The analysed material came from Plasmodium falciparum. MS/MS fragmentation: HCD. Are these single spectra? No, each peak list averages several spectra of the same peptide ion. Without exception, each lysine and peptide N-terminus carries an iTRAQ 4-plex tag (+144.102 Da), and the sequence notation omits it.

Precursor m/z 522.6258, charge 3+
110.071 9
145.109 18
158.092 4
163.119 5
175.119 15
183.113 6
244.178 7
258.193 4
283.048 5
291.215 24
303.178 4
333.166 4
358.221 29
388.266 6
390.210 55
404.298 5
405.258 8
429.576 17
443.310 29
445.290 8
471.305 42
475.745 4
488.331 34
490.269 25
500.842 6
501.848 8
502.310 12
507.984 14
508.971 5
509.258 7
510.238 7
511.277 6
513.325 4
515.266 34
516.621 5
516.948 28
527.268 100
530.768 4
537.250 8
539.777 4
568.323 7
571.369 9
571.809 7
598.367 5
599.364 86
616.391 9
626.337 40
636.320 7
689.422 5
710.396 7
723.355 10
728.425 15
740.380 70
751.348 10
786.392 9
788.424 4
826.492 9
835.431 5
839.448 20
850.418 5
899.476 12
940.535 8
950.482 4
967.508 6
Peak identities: Imm-H 110.071 | tag ion 145.109 | y1-NH3 158.092 | y1 175.119 | b1 244.178 | y2 303.178 | b2 358.221 | y3 390.210 | a3 443.310 | b3 471.305 | y8-NH3(2+) 475.745 | y4-H2O 509.258 | y4-NH3 510.238 | precursor-H2O(3+) 516.621 | precursor-NH3(3+) 516.948 | y4 527.268 | y9-NH3(2+) 539.777 | a4 571.369 | b4 599.364 | y5 626.337 | b5-NH3 710.396 | y6-NH3 723.355 | y6 740.380 | b6 826.492 | y7 839.448 | b7 940.535 | y8-NH3 950.482 | y8 967.508
Candidate: VNLQQVNVHSQR
Certainty: almost certain
Molecular formula: C63[13C]3H112N23[15N]O20
Monoisotopic mass: 1564.8556 Da
Cleavages seen: 11 of 11
Order taken from the database: none